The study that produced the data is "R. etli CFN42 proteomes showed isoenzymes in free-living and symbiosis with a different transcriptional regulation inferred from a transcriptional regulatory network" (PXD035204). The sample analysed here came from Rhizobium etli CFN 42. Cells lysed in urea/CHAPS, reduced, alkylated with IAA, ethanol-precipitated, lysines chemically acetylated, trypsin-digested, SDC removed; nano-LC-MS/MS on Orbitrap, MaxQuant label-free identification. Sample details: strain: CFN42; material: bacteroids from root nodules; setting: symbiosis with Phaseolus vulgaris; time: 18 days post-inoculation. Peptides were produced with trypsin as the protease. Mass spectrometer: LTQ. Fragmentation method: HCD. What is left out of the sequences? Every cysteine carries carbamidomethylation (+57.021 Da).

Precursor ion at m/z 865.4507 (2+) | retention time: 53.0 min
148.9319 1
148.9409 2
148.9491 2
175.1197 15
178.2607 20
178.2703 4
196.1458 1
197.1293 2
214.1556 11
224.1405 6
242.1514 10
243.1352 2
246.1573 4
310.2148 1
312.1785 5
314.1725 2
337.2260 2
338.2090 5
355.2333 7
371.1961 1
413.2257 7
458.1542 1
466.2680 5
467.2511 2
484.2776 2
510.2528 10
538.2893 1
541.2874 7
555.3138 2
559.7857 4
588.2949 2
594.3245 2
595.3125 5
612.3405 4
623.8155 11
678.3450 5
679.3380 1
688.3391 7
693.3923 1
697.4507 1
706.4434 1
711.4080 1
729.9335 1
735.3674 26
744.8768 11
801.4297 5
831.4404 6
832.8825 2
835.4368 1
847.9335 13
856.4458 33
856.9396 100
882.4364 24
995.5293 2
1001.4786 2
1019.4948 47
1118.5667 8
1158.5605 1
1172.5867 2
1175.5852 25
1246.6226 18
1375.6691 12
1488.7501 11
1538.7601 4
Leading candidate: QLLEAGVHFGHQTHR
Confidence: 99%
Other contenders: none close
Modifications: none | Chemical formula: C76H116N26O21 | Calculated monoisotopic mass: 1728.8808 Da | Error: +3.5 ppm | Cleavages seen: 14 of 14 | Protein match: Small ribosomal subunit protein uS2 (rpsB, Q2K8Y7) | Protein positions: 10-24 | Protein's organism: Rhizobium etli
Peak identities: 175.1197: y1, 312.1785: y2, 413.2257: y3, 541.2874: y4, 678.3450: y5, 735.3674: y6, 882.4364: y7, 1019.4948: y8, 510.2528: y8^2, 1118.5667: y9, 559.7857: y9^2, 1175.5852: y10, 588.2949: y10^2, 1246.6226: y11, 623.8155: y11^2, 1375.6691: y12, 688.3391: y12^2, 1488.7501: y13, 744.8768: y13^2, 801.4297: y14^2, 242.1514: b2, 355.2333: b3, 484.2776: b4, 555.3138: b5, 612.3405: b6, 711.4080: b7, 995.5293: b9, 595.3125: b11^2, 1001.4786: y8-H2O, 1158.5605: y10-NH3, 679.3380: y12-H2O^2, 224.1405: b2-H2O, 337.2260: b3-H2O, 338.2090: b3-NH3, 466.2680: b4-H2O, 467.2511: b4-NH3, 538.2893: b5-NH3, 594.3245: b6-H2O, 693.3923: b7-H2O, 831.4404: b8-NH3, 1172.5867: b11-NH3, 1538.7601: b14-NH3, 214.1556: a2, 856.4458: prec-H2O^2, 856.9396: prec-NH3^2, 243.1352: internal LE, 314.1725: internal LEA, 371.1961: internal LEAG